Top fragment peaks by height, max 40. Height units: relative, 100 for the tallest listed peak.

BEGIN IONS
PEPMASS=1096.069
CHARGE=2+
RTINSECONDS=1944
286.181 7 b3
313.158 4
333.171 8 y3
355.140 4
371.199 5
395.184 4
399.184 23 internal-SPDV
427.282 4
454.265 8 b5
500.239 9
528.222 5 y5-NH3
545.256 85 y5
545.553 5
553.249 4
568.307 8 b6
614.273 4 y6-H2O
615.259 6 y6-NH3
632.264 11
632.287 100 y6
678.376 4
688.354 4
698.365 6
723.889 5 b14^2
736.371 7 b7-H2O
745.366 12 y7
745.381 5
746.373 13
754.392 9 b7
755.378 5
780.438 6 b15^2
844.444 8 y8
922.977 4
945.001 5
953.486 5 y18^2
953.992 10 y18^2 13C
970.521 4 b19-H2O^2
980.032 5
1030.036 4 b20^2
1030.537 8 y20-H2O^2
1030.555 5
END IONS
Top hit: IATPANWKPGDPVVISPDVTN (99%)
PTMs: none
Theoretical neutral mass: 2190.1321 Da
Explained intensity: 75%
Bonds covered: 10 of 20
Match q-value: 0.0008
Observed mass: 2190.123 Da
Peptide ends: one end was not made by the enzyme
Order not fixed by the main ion series: I1-T3, P4-A5, K8-V13, P17-D18, V19-T20

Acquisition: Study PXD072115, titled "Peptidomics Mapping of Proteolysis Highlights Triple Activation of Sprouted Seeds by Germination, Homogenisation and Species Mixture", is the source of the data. These spectra were measured on timsTOF Pro.